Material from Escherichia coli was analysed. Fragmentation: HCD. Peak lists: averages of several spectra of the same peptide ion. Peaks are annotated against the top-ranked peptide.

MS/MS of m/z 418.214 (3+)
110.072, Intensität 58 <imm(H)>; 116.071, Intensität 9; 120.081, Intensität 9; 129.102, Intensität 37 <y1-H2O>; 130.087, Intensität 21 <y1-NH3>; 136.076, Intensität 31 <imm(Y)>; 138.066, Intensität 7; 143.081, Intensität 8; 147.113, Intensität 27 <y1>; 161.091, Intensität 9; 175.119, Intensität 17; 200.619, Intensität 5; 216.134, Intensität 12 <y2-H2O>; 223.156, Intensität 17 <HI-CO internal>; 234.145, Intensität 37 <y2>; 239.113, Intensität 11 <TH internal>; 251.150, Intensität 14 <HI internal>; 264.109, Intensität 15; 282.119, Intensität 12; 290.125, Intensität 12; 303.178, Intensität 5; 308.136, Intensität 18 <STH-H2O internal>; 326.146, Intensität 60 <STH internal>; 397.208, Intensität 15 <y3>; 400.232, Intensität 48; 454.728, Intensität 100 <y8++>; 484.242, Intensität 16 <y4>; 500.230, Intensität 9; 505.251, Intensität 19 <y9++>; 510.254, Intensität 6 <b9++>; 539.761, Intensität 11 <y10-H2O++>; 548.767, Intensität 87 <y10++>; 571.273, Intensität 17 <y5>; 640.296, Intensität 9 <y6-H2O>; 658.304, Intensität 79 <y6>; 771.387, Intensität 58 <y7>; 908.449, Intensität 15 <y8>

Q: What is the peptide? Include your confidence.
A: RSTHISSSYSK (99%)